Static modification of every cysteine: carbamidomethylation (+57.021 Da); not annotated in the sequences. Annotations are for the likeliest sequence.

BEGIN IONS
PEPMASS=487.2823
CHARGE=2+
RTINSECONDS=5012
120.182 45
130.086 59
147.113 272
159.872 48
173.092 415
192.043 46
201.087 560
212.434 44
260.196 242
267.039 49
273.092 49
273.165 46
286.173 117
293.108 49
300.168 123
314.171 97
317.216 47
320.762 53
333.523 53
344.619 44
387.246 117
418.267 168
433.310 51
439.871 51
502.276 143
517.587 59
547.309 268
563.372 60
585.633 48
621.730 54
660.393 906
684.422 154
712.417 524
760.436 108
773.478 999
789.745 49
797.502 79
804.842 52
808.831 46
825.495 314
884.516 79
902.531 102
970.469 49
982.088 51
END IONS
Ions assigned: 147.113 y1 +K | 260.196 y2 +I | 317.216 y3 +G | 418.267 y4 +T | 547.309 y5 +E | 660.393 y6 +L | 773.478 y7 +I | 387.246 y7(2+) | 201.087 b2 +AE | 314.171 b3 +I | 130.086 y1-17 | 884.516 y8-18 | 173.092 a2 | 286.173 a3
Candidate: AEILETGIK
Probability: 99%
Error: +0.9 ppm | Explained intensity: 62% | Cleavages seen: 7 of 8 | Observed mass: 972.550 Da | Residues whose order the peaks leave open: A1-E2

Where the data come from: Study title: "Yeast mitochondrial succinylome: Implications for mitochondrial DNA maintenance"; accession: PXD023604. The biological source of the sample is Saccharomyces cerevisiae. Sample details: material: mitochondria (mitoplasts); genotype: wild type; extract: anti-succinyllysine enrichment. Proteins were proteolysed with trypsin. Measured on LTQ Orbitrap Elite (HCD).